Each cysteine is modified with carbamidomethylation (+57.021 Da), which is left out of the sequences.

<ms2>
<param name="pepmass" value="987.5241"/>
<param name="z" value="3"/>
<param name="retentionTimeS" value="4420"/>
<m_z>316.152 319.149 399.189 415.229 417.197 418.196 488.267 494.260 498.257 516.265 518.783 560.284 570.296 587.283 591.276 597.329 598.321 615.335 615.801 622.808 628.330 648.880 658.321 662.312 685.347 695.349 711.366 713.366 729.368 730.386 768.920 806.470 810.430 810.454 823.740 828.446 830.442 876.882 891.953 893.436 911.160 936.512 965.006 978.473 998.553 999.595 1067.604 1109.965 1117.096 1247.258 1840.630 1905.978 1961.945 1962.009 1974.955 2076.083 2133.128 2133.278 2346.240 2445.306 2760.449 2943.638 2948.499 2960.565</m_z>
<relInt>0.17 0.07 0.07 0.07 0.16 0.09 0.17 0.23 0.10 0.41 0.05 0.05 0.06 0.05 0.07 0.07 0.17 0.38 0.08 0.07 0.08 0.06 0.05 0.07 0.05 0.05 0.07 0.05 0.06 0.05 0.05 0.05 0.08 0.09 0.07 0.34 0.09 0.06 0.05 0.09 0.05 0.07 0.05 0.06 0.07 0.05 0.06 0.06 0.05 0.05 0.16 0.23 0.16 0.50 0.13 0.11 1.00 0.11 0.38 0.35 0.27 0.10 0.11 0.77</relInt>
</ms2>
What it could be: {"SITDVVNVGIGGSDLGPLMVTEALKPYSK": "highly likely, 90%"}
Elemental formula: C131H218N32O43S; Monoisotopic mass: 2959.5576 Da; Mass error: -2.4 ppm; Bond coverage: 12 of 28; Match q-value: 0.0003; Neutral mass: 2959.550 Da
Ion assignments:
316.152  TDV internal
399.189  b4-H2O
417.197  b4
488.267  a5
494.260  y4
498.257  b5-H2O
516.265  b5
518.783  y9(2+)
597.329  b6-H2O
615.335  b6
711.366  b7-H2O
729.368  b7
730.386  y13-NH3(2+)
806.470  y7
810.430  b8-H2O
828.446  b8
998.553  b10
1905.978  y18
2076.083  y20
2133.128  y21
2346.240  y23
2445.306  y24
2760.449  y27
2960.565  precursor

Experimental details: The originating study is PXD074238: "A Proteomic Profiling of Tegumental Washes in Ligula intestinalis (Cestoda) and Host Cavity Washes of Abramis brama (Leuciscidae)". Sample details: extract: PBS wash with protease inhibitors. Protease used: trypsin. These spectra were measured on timsTOF Pro.